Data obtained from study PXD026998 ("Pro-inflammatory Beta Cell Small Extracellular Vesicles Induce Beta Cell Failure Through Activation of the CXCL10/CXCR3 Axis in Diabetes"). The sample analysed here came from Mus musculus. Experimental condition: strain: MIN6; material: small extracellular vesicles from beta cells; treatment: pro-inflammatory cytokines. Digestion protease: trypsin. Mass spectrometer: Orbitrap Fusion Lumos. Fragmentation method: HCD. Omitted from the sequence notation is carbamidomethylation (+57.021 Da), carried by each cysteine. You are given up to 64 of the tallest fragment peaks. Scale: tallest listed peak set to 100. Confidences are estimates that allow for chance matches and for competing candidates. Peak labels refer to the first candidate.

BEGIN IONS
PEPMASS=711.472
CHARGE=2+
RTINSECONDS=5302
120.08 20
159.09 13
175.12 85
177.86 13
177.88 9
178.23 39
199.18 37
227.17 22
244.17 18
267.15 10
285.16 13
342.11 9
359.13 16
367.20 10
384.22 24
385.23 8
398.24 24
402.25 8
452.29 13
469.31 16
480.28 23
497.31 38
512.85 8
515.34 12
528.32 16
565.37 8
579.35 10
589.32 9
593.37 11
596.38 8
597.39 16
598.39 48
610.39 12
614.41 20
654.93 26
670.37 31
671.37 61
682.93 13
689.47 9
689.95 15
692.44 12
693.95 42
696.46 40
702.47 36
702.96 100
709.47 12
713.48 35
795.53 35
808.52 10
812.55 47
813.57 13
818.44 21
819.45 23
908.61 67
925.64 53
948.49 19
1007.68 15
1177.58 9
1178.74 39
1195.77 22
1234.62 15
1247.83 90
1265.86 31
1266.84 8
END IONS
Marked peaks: [(702.96, "parent-NH3++"), (1247.83, "b12"), (175.12, "y1"), (908.61, "y8-NH3"), (925.64, "y8"), (598.39, "y11++"), (812.55, "y7"), (696.46, "y6-NH3"), (1178.74, "y11-NH3"), (497.31, "b5"), (199.18, "a2"), (702.47, "parent-H2O++"), (713.48, "y6"), (795.53, "y7-NH3"), (654.93, "y12++"), (384.22, "LGNV internal"), (398.24, "b4"), (480.28, "b5-NH3"), (227.17, "b2"), (1195.77, "y11"), (614.41, "y5"), (597.39, "y5-NH3"), (469.31, "a5"), (1007.68, "y9-NH3"), (285.16, "LGN internal"), (709.47, "b7"), (515.34, "y4"), (692.44, "b7-NH3"), (610.39, "b6"), (593.37, "b6-NH3"), (808.52, "b8"), (402.25, "y3"), (385.23, "y3-NH3"), (512.85, "y9++")]
Suggested sequence: LLGNVLVVVLARR
P(correct): 99%
Mods: none | Elemental formula: C65H120N20O15 | From protein: Hemoglobin fetal subunit beta (P02081) | Protein positions: 104-116